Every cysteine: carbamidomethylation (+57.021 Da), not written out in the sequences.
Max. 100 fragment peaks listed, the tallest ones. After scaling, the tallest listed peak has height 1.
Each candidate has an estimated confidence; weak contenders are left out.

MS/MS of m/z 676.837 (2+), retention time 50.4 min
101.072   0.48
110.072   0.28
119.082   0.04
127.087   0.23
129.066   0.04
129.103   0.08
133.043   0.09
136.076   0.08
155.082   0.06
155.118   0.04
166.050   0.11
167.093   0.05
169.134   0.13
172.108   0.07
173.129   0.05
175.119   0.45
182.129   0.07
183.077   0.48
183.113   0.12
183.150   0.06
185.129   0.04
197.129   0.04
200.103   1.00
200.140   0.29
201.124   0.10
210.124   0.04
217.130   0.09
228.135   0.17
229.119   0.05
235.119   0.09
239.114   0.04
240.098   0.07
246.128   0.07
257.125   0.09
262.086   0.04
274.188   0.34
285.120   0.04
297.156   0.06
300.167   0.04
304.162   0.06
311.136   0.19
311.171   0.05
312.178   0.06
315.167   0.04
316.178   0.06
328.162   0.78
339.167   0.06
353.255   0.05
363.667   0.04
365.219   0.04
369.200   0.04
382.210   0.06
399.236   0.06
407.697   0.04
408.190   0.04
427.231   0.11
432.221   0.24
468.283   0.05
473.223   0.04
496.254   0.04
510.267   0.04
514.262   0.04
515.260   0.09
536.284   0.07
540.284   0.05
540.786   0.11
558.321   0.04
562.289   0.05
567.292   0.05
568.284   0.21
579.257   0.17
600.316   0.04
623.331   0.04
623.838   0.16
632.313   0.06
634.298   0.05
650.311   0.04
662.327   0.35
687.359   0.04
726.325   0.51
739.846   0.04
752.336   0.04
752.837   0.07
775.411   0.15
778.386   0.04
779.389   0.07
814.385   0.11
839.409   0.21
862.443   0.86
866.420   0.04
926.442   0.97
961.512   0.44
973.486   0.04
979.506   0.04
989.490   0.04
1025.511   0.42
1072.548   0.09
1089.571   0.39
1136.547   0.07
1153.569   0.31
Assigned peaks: y(1) = 175.12, y(2) = 304.16, y(4) = 432.22, y(5) = 579.26, y(6) = 726.33, y(6)^2+ = 363.67, y(7) = 839.41, y(8) = 926.44, y(9) = 1025.51, y(10) = 1153.57, b(2) = 200.10, b(3) = 328.16, b(4) = 427.23, b(5) = 514.26, y(5)-64 = 515.26, y(6)-64 = 662.33, y(7)-64 = 775.41, y(8)-64 = 862.44, y(9)-64 = 961.51, y(10)-64 = 1089.57, y(10)-17 = 1136.55, y(10)-18^2+ = 568.28, y(11)-18^2+ = 632.31, b(2)-17 = 183.08, b(3)-17 = 311.14, b(5)-18 = 496.25, a(2) = 172.11, a(3) = 300.17, a(4) = 399.24, internal GA = 129.07, internal SI-28 = 173.13, internal SI-18 = 183.11, internal QV-28 = 200.14, internal SI = 201.12, internal QV = 228.14, internal QQ = 257.13, internal QVS-18 = 297.16, internal QVS = 315.17, Q immonium = 101.07
Call: AQQVSIFM[Oxidation]GAER
Confidence: 99%
Chemical formula: C57H93N17O19S
Stretches of unproven order: A1-Q2, G9-A10

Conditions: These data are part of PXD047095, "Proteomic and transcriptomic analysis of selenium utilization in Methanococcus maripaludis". organism=Methanococcus maripaludis. The study asks which genes and proteins of the methanogenic archaeon Methanococcus maripaludis respond to selenium supply. Five replicate cultures grown with selenite (culture 0) were serially passaged eight times in selenium-free medium (cultures 1 to 8), and the proteome and transcriptome of selenium-adequate and selenium-depleted cells were compared. Selenium sources and putative transporter mutants were further tested with a reporter strain. Experimental condition: strain: JJ (DSM 2067); genome: CP026606; material: cells; medium: McSe medium. The proteins had been digested by trypsin. Peptides were fragmented with HCD and the spectra were recorded on Q Exactive.